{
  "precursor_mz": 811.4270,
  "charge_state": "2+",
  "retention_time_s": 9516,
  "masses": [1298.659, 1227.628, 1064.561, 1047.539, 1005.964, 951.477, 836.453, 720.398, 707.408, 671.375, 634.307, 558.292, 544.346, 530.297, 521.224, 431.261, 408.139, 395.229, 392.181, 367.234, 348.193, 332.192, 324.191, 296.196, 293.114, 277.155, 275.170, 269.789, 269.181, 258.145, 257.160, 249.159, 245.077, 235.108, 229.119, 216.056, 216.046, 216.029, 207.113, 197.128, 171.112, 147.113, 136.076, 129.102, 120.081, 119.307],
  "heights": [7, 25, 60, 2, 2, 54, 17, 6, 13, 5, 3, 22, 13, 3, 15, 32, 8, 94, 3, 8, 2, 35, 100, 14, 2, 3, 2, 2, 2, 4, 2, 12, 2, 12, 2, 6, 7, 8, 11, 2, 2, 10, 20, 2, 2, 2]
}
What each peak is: 147.113 [y1 +K] | 275.170 [y2 +Q] | 332.192 [y3 +G] | 431.261 [y4 +V] | 544.346 [y5 +I] | 707.408 [y6 +Y] | 836.453 [y7 +E] | 951.477 [y8 +D] | 1064.561 [y9 +L] | 1227.628 [y10 +Y] | 1298.659 [y11 +A] | 324.191 [b3 +(pyro)-QIV] | 395.229 [b4 +A] | 558.292 [b5 +Y] | 671.375 [b6 +L] | 129.102 [y1-18] | 257.160 [y2-18] | 258.145 [y2-17] | 1047.539 [y9-17] | 207.113 [b2-18] | 197.128 [a2] | 296.196 [a3] | 367.234 [a4] | 530.297 [a5] | 171.112 [int. VA] | 229.119 [int. LD] | 235.108 [int. AY] | 245.077 [int. DE] | 249.159 [int. YL-28] | 277.155 [int. YL] | 293.114 [int. EY] | 348.193 [int. AYL] | 392.181 [int. YLD] | 408.139 [int. DEY] | 521.224 [int. YLDE] | 136.076 [imm Y]
Match: (pyro)-QIVAYLDEYIVGQK (prob. 0.99)
PTMs: cyclisation to pyroglutamate on the N-terminus | Formula: C76H116N16O23 | Precursor error: -0.3 ppm | Bonds covered: 11 of 13 | From protein: Heat shock protein HslVU, ATPase subunit HslU (hslU, B9L5M3) | Protein positions: 7-20 | Observed mass: 1620.839 Da | Order taken from the database: Q1-V3

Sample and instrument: The sample was prepared from Nautilia sp. PV-1. Sample details: strain: PV-1; material: cells; genome: NZ_CP026530. Cleavage enzyme: trypsin. The instrument in this experiment was Q Exactive HF.